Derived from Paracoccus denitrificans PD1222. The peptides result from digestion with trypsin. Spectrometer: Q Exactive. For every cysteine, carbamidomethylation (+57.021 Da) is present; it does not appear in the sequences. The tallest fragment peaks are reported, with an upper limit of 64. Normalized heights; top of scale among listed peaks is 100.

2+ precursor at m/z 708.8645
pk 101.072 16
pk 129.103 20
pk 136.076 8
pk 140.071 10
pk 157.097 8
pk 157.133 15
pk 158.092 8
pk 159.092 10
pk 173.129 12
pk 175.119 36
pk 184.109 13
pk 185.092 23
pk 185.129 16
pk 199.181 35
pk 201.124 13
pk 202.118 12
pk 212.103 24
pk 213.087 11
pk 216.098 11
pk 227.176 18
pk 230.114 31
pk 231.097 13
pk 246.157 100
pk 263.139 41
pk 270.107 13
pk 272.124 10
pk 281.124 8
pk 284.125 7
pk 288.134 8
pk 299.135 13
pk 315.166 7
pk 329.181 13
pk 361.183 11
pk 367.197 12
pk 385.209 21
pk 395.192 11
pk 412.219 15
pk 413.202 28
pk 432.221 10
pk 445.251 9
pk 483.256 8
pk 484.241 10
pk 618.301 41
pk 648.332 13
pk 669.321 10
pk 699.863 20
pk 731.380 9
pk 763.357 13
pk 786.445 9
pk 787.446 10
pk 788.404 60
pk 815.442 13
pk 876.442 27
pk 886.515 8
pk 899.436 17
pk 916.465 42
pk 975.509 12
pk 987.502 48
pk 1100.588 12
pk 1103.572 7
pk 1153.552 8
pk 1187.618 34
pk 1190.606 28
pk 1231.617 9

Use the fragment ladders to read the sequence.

Neutral mass 1415.714 Da (precursor m/z 708.8645, 2+).

Series: y; read from: C-terminus; start: water plus a proton (19.018):
y1 175.119: +156.101 = R
y2 246.157: +71.038 = A
y3 361.183: +115.026 = D
y4 432.221: +71.038 = A
y5 618.301: +186.080 = W
y6 731.380: +113.079 = L/I
y7 788.404: +57.024 = G
y8 916.465: +128.061 = Q
y9 987.502: +71.037 = A
y10 1100.588: +113.086 = L/I
y11 1187.618: +87.030 = S
Last y ion to whole peptide (MH+): 229.10 = a gap that could be Q + T

So far the sequence reads <gap 229.10>SLAQGLWADAR, with masses in place of the unread parts. Any L could be I.

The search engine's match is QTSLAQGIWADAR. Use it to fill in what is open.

QT accounts for the 229.10 gap (calc. 229.106).
Peptide mass: 1415.716 Da (calculated).

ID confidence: 99%
Assignments: 246.157 [y2], 788.404 [y7], 987.502 [y9], 916.465 [y8], 618.301 [y5], 175.119 [y1], 1187.618 [y11], 230.114 [b2], 413.202 [b4-17], 212.103 [b2-18], 699.863 [p-18(2+)], 899.436 [y8-17], 185.129 [internal-LA], 101.072 [a1], 157.133 [internal-LA-28], 412.219 [b4-18], 299.135 [b3-18], 201.124 [internal-SL], 202.118 [a2], 1100.588 [y10], 173.129 [internal-SL-28], 213.087 [b2-17], 361.183 [y3], 484.241 [b5-17], 669.321 [b7-17], 159.092 [imm W], 432.221 [y4], 731.380 [y6], 483.256 [b5-18], 158.092 [y1-17]